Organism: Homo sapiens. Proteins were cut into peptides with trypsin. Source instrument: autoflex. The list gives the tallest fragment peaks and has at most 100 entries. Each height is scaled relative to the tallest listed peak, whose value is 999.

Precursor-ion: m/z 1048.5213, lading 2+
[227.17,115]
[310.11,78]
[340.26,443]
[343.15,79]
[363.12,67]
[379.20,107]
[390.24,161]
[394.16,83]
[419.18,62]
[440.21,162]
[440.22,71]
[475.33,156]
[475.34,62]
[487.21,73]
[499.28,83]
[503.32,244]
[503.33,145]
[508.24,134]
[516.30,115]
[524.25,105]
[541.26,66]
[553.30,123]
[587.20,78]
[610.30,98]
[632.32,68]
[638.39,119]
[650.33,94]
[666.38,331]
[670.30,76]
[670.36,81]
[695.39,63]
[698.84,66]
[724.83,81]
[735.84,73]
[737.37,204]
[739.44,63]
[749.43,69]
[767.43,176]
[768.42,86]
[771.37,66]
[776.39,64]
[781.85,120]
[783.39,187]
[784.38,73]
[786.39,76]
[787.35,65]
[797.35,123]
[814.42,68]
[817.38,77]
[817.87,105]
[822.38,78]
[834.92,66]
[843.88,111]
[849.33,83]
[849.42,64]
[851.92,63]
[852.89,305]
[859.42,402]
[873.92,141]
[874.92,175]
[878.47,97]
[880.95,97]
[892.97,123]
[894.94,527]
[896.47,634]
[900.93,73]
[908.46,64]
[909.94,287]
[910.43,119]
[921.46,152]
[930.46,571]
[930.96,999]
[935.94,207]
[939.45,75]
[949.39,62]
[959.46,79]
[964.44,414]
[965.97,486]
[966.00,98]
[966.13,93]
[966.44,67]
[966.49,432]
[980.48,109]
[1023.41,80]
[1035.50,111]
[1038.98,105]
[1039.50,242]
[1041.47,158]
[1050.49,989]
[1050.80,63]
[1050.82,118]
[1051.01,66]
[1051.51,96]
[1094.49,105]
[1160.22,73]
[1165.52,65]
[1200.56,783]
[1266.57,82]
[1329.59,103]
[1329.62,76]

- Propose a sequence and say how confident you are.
  IILYYTEPGSHVSQEAAAF
Confidence: high, 99%

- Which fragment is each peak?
  930.96 (b17 2+ 13C); 1200.56 (y12); 896.47 (b7); 930.46 (b17 2+); 894.94 (b16 2+); 965.97 (b18 2+); 340.26 (b3); 859.42 (b15 2+); 666.38 (b5); 503.32 (b4); 1039.50 (precursor-H2O 2+); 767.43 (b6); 440.21 (internal LYY); 390.24 (internal ILY); 475.33 (a4); 921.46 (b17-H2O 2+); 508.24 (y5); 797.35 (y15 2+); 553.30 (internal ILYY); 227.17 (b2); 379.20 (y4); 1329.59 (y13); 878.47 (b7-H2O); 394.16 (internal YTE); 959.46 (y9); 822.38 (y8); 786.39 (b14-NH3 2+); 749.43 (b6-H2O); 541.26 (internal LYYT); 739.44 (a6)